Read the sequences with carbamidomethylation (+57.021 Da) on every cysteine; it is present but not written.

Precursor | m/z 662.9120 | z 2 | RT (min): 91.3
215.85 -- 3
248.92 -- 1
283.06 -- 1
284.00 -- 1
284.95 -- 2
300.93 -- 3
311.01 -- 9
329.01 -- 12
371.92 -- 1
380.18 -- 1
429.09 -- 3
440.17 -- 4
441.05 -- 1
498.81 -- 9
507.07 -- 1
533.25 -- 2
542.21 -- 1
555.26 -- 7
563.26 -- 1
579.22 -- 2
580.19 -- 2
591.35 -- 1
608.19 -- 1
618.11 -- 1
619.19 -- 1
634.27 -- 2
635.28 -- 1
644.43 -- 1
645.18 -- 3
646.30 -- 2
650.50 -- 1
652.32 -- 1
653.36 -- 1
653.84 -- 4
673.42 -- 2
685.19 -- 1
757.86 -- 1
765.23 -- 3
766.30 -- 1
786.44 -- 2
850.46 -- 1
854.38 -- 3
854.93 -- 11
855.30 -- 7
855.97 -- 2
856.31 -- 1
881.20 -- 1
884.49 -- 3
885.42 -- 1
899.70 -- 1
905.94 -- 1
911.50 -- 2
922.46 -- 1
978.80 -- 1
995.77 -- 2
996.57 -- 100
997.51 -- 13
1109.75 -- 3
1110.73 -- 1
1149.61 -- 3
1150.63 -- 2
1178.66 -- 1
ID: NTIPILSNVLLK, firm, 99%
Mods: none
Elemental formula: C61H109N15O17
Monoisotopic mass: 1323.8126 Da
Precursor error: -2.4 ppm
Bond coverage: 3 of 11
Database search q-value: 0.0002
Precursor neutral mass: 1323.809 Da
Peak annotations: b2 at 215.85, a3 at 300.93, b3-H2O at 311.01, b3 at 329.01, y9 2+ at 498.81, y10 2+ at 555.26, precursor-H2O 2+ at 653.84, y6 at 673.42, y9 at 996.57, y9 isotope at 997.51, y10 at 1109.75, y10 isotope at 1110.73

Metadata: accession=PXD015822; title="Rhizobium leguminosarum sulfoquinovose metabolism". The sample under study is from Rhizobium cf. leguminosarum. The study examines how Rhizobium leguminosarum metabolises sulfoquinovose by comparing whole-cell proteomes of cultures grown with and without sulfoquinovose. Five biological replicates per growth condition were analysed by label-free quantification. Proteolysis: trypsin. Acquisition: CID on LTQ Orbitrap Elite. Expect fragment mass errors of up to 0.5 m/z.